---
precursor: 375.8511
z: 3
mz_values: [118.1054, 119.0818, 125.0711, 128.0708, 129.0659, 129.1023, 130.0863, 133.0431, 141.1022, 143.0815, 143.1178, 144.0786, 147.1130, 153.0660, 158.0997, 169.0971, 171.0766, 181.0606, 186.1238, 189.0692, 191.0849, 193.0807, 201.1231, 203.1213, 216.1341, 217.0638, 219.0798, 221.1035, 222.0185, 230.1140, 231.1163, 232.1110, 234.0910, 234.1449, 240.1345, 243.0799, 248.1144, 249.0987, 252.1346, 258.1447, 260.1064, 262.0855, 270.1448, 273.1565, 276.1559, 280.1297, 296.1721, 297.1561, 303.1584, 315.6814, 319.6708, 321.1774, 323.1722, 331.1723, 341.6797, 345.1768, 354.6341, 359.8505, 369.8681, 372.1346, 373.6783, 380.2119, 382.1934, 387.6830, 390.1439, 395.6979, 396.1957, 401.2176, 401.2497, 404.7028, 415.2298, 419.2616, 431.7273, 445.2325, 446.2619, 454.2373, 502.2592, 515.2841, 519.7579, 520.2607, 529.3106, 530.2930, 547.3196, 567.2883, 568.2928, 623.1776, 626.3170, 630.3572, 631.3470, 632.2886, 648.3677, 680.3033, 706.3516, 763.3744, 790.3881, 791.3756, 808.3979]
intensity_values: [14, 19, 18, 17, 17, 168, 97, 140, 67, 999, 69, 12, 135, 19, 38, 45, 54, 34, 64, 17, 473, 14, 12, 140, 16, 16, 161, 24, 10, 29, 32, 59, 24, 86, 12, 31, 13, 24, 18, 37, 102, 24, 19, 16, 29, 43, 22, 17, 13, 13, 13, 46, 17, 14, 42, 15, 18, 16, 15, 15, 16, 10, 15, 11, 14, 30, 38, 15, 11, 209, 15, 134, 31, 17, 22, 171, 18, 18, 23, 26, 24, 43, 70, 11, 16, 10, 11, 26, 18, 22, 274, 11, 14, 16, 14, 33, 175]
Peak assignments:
147.1130	y1 +K
234.1449	y2 +S
419.2616	y3 +K[Carbamidomethyl]
547.3196	y4 +Q
648.3677	y5 +T
808.3979	y6 +C[Carbamidomethyl]
404.7028	y6++
454.2373	y7++ +V
303.1584	y7+++
519.7579	y8++ +M
219.0798	b2 +SM
129.1023	y1-H2O
130.0863	y1-NH3
216.1341	y2-H2O
401.2497	y3-H2O
529.3106	y4-H2O
530.2930	y4-NH3
630.3572	y5-H2O
631.3470	y5-NH3
315.6814	y5-H2O++
790.3881	y6-H2O
791.3756	y6-NH3
395.6979	y6-H2O++
445.2325	y7-H2O++
191.0849	a2
203.1213	int MV-CO
230.1140	int TQ
231.1163	int MV
232.1110	int VC[Carbamidomethyl]-CO
234.0910	int C[Carbamidomethyl]T-CO
260.1064	int VC[Carbamidomethyl]
262.0855	int C[Carbamidomethyl]T
273.1565	int K[Carbamidomethyl]S
372.1346	int C[Carbamidomethyl]TQ-H2O
390.1439	int C[Carbamidomethyl]TQ
401.2176	int QK[Carbamidomethyl]S
415.2298	int TQK[Carbamidomethyl]
502.2592	int TQK[Carbamidomethyl]S
133.0431	immonium C(cam)
520.2607	y8++ isotope
Peptide: SMVC[Carbamidomethyl]TQK[Carbamidomethyl]SK 90%
Modified residues: carbamidomethylation on C4 and carbamidomethylation on K7; Elemental formula: C44H80N14O16S2; Precursor error: -0.3 ppm; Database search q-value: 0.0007; Protein match: DNA repair protein RAD50 (RAD50, Q92878); Position in protein: 99-107; Taxon: Homo sapiens; Neutral mass: 1124.531 Da

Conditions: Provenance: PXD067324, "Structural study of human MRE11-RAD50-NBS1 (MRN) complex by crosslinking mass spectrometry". The sample was prepared from Homo sapiens. Sample conditions: material: purified recombinant MRN complex with ATM and DNA; strain: Expi293F (expression host); treatment: BS3 crosslinking with 80 bp dsDNA, ATP and ATM; extract: in-gel trypsin digest. Protein digestion was performed with trypsin. Data acquired on Orbitrap Exploris 480. Fragments with a clear isotope pattern were recalculated as singly charged ions.